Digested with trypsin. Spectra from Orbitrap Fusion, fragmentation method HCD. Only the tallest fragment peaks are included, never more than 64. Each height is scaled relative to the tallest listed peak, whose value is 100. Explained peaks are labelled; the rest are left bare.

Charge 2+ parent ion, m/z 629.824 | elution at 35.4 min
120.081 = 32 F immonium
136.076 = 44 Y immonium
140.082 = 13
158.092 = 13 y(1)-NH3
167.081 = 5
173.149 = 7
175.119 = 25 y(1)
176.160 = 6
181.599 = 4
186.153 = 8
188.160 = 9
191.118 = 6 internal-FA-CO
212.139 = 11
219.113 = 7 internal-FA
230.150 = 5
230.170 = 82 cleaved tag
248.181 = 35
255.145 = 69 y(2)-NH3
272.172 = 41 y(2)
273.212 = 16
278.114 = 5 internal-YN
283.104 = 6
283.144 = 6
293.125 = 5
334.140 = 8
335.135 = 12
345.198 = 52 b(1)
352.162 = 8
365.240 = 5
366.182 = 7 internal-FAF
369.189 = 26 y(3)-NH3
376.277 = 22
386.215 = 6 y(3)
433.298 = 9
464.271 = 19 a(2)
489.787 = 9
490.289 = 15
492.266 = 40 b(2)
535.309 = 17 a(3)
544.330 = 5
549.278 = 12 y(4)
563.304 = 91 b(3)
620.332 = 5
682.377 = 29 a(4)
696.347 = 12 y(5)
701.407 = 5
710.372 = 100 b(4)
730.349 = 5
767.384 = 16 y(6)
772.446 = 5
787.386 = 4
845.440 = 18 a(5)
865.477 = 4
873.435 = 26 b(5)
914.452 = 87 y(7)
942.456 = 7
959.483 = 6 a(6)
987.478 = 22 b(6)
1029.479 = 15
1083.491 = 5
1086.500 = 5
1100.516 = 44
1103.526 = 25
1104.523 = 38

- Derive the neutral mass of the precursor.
  The value is 1257.633 Da, the product of (m/z − 1.00728) and 2.

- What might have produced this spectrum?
  [TMT6plex]-DFAFYNPR
Est. probability: 99%